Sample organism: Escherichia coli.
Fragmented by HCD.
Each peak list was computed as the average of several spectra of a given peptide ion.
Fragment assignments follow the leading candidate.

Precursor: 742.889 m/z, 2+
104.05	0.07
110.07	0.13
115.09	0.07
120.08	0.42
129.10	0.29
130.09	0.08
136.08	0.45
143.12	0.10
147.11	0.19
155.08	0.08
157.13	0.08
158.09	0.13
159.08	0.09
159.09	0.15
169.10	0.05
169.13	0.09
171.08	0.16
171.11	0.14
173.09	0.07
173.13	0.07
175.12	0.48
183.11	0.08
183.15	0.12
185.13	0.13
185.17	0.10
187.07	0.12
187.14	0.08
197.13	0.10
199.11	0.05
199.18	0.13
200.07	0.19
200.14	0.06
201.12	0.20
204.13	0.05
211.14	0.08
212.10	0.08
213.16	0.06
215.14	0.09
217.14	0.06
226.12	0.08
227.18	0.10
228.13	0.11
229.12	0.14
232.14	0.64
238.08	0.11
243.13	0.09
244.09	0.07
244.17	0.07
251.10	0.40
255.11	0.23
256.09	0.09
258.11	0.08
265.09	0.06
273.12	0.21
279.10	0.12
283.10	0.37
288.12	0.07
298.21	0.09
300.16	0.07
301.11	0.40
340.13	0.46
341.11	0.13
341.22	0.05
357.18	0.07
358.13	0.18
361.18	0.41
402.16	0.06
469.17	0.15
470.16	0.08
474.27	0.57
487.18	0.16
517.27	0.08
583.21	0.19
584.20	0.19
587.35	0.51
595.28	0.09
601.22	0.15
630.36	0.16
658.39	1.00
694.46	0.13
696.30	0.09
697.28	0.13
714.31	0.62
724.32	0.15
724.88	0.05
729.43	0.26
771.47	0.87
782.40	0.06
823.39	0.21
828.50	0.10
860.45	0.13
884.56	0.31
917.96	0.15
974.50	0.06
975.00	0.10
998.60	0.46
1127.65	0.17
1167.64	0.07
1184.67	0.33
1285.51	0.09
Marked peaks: {"175.12": "y1 +R", "232.14": "y2 +G", "361.18": "y3 +E", "474.27": "y4 +L", "587.35": "y5 +L", "658.39": "y6 +A", "771.47": "y7 +L", "884.56": "y8 +L", "998.60": "y9 +N", "1127.65": "y10 +E", "1184.67": "y11 +G", "200.07": "b2 +(+27.99)-GN", "301.11": "b3 +T", "358.13": "b4 +G", "487.18": "b5 +E", "601.22": "b6 +N", "714.31": "b7 +L", "158.09": "y1-NH3", "1167.64": "y11-NH3", "283.10": "b3-H2O", "340.13": "b4-H2O", "341.11": "b4-NH3", "469.17": "b5-H2O", "470.16": "b5-NH3", "583.21": "b6-H2O", "584.20": "b6-NH3", "696.30": "b7-H2O", "697.28": "b7-NH3", "273.12": "a3", "157.13": "int. LA-CO", "159.08": "int. TG", "185.13": "int. LA", "187.07": "int. GE", "199.18": "int. LL-CO", "200.14": "int. NL-CO", "215.14": "int. LE-CO", "227.18": "int. LL", "228.13": "int. NL", "243.13": "int. LE", "244.09": "int. EN", "288.12": "int. TGE", "298.21": "int. LLA", "300.16": "int. LEG", "341.22": "int. NLL", "357.18": "int. ENL", "402.16": "int. NTGE"}
Potential peptides:
1. (+27.99)-GNTGENLLALLEGR: probable
Modified residues: formylation on the N-terminus
From protein: Small ribosomal subunit protein uS4 (rpsD, P0A7V8)
Taxon: Escherichia coli